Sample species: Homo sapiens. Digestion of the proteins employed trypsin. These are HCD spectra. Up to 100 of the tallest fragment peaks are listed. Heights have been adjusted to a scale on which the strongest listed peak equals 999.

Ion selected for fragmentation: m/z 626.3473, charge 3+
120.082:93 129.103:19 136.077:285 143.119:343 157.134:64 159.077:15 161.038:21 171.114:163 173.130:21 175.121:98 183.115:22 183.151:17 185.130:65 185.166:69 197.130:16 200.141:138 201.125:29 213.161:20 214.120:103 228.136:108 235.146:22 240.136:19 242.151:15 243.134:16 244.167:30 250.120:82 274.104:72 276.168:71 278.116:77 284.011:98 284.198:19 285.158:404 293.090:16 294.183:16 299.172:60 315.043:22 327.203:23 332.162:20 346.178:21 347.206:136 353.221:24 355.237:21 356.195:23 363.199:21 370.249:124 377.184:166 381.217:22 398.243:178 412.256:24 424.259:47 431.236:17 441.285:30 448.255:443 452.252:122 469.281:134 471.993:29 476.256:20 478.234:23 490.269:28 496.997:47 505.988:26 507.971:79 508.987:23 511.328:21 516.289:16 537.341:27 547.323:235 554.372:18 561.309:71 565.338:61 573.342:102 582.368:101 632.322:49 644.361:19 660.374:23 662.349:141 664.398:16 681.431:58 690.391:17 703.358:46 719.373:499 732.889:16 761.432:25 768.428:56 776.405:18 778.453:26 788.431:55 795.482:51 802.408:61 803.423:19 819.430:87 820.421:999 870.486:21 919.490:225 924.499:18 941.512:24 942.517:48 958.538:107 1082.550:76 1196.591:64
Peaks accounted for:
- imm. Y, 136.077
- a2, 143.119
- int. IA-CO, 157.134
- int. TG, 159.077
- b2, 171.114
- int. VT-CO, 173.130
- y1, 175.121
- int. VT-H2O, 183.115
- int. IA, 185.130
- int. IV-CO, 185.166
- int. IN-CO, 200.141
- int. VT, 201.125
- int. IV, 213.161
- int. VN, 214.120
- int. IN, 228.136
- int. NY-CO, 250.120
- int. TGN(deam), 274.104
- y2, 276.168
- int. NY, 278.116
- int. AIV, 284.198
- b3, 285.158
- int. NIA, 299.172
- int. IVN, 327.203
- y3, 347.206
- a4, 370.249
- int. VNY, 377.184
- b4-NH3, 381.217
- b4, 398.243
- int. INIA, 412.256
- a5, 441.285
- y4, 448.255
- b5-NH3, 452.252
- b5, 469.281
- int. VNYV, 476.256
- int. NYVT, 478.234
- int. IVNY, 490.269
- y5, 547.323
- a6, 554.372
- b6-NH3, 565.338
- b6, 582.368
- y6, 662.349
- b7-NH3, 664.398
- b7, 681.431
- y7, 719.373
- b8-NH3, 778.453
- y15-NH3++, 788.431
- b8, 795.482
- y8-H2O, 802.408
- y8, 820.421
- y9, 919.490
- b9-NH3, 941.512
- b9, 958.538
- y10, 1082.550
- y11, 1196.591
Leading candidate: GINIAIVNYVTGN(deam)VTATR (99%)
PTMs: deamidation on N13
Theoretical neutral mass: 1876.0054 Da
Mass error: +7.8 ppm
Intensity explained: 81%
Protein match: Protein FAM3B (FAM3B, P58499)
Position in protein: 108-125
Taxon: Homo sapiens
Neutral mass: 1876.020 Da